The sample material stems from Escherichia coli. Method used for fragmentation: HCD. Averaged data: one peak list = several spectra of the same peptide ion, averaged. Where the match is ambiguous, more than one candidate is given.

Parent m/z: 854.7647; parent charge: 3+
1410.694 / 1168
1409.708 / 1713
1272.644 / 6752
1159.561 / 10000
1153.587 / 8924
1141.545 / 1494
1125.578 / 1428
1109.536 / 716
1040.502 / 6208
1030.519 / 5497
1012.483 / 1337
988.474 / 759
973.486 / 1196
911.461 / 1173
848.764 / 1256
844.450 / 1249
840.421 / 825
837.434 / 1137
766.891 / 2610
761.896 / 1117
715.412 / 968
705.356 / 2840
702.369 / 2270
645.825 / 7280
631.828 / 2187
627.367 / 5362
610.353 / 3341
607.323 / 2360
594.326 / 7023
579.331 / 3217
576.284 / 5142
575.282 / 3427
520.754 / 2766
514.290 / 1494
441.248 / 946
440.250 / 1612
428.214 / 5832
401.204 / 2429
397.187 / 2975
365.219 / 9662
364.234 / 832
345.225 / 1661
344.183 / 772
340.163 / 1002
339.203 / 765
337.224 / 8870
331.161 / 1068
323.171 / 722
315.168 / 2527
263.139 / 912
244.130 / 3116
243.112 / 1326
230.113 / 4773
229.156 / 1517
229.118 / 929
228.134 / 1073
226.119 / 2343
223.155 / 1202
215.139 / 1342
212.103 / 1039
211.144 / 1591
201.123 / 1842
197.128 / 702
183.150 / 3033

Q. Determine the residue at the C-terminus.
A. R, arginine.

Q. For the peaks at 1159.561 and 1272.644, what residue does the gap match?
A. Gap 113.083: leucine or isoleucine (L/I), residue mass 113.084.

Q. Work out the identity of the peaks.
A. y3 +GLR (345.225), y6 +QLE (715.412), y7 +E (844.450), y9 +GE (1030.519), y10 +E (1159.561), y11 +I (1272.644), y12 +H (1409.708), y12^2 (705.356), y13^2 +L (761.896), b8 (840.421), b9 +A (911.461), b10 +E (1040.502), b10^2 (520.754), b11 +L (1153.587), b12^2 +H (645.825), b13^2 +I (702.369), b14^2 +E (766.891), b18^2 (988.474), b20^2 +LE (1109.536), y10-18 (1141.545), a3 (228.134), a11 (1125.578), precursor-18^3 (848.764), internal LHI (364.234), internal QLEG (428.214), y12 iso1 (1410.694)

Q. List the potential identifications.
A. PASRDELAAELHIEGEEQLEGLR
Match confidence: very strong, 99%
Other contenders: none close

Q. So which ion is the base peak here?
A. m/z 1159.561 is due to y10, that is, the last 10 residues (EGEEQLEGLR), charge 1+.

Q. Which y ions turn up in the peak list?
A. y3, y6, y7, y9, y10, y11, y12 and y13.

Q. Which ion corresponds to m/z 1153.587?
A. Identity of m/z 1153.587: b11 - the first 11 residues (PASRDELAAEL), charge 1+.